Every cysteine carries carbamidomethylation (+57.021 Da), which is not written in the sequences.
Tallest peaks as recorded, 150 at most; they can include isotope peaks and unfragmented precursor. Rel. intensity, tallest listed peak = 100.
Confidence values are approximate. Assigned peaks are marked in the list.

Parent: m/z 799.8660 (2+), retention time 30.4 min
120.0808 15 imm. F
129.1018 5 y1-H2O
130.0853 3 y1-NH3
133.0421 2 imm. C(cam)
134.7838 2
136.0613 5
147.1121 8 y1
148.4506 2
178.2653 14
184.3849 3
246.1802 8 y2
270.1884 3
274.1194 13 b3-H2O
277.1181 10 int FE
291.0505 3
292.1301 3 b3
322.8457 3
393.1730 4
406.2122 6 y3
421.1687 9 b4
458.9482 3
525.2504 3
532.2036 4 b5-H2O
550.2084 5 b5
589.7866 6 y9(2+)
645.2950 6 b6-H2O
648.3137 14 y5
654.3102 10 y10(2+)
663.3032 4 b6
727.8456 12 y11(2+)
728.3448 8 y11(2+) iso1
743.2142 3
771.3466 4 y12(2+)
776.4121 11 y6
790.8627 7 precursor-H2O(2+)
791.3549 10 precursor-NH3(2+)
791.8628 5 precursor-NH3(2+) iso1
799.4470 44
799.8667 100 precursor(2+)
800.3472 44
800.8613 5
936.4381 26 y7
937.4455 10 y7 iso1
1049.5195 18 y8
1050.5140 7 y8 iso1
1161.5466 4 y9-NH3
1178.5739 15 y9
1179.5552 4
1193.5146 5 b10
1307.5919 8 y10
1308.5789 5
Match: GSFEELCKNQCVK
Match confidence: confident, 99%
PTMs: only the fixed ones | Explained intensity: 71% | Measured neutral mass: 1597.717 Da

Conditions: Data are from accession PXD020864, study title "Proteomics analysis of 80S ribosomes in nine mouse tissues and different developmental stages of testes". The sample originates from Mus musculus. 80S monosomes isolated; proteins extracted in urea buffer, trypsin digested, desalted on tC18 Sep-Pak; nanoLC (Easy-nLC 1200, PepMap C18 trap and 25 cm analytical column) coupled to Orbitrap Fusion Lumos. Experimental condition: material: liver; time: adult; extract: 80S ribosome (monosome) proteins. Proteolysis: trypsin. Acquisition: HCD on Orbitrap Fusion Lumos.